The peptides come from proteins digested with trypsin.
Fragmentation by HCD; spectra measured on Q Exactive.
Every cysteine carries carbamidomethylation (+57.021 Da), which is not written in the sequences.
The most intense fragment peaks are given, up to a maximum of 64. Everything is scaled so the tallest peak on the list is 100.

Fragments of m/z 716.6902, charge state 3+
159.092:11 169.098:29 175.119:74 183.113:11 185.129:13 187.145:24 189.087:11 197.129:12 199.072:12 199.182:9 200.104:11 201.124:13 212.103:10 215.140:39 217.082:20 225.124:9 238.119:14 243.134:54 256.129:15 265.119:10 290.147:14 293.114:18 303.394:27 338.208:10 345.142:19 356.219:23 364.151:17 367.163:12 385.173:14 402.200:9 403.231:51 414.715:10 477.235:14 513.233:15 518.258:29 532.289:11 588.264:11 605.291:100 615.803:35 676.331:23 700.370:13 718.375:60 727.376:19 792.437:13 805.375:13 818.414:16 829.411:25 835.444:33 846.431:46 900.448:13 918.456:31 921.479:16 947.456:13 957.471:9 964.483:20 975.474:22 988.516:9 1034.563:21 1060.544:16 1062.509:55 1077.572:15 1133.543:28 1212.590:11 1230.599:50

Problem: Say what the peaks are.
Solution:
* 175.119 = y1
* 290.147 = y2
* 403.231 = y3
* 518.258 = y4
* 605.291 = y5
* 718.375 = y6
* 846.431 = y7
* 975.474 = y8
* 1062.509 = y9
* 1133.543 = y10
* 1230.599 = y11
* 615.803 = y11^2
* 185.129 = b2
* 676.331 = b6
* 918.456 = b8
* 588.264 = y5-17
* 700.370 = y6-18
* 829.411 = y7-17
* 414.715 = y7-18^2
* 957.471 = y8-18
* 1212.590 = y11-18
* 900.448 = b8-18
* 169.098 = PA internal
* 183.113 = LS-18 internal
* 189.087 = TD-28 internal
* 199.072 = TD-18 internal
* 200.104 = AQ internal
* 201.124 = LS internal
* 215.140 = LE-28 internal
* 217.082 = TD internal
* 225.124 = LE-18 internal
* 238.119 = PAS-18 internal
* 243.134 = LE internal
* 256.129 = PAS internal
* 345.142 = QTD internal
* 364.151 = TDF internal
* 385.173 = EPAS internal
* 477.235 = TDFL internal
* 513.233 = PASEQ internal

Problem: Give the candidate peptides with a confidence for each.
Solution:
  IAQTDFLEPASEQLSDIDR (firm)

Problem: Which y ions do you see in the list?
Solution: y1, y2, y3, y4, y5, y6, y7, y8, y9, y10 and y11.

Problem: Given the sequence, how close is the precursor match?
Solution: The m/z calculates to 716.6867, so the error is +4.9 ppm.

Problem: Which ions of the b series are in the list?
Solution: b2, b6 and b8.

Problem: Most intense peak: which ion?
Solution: m/z 605.291 is y5: the last 5 residues (SDIDR), charge 1+.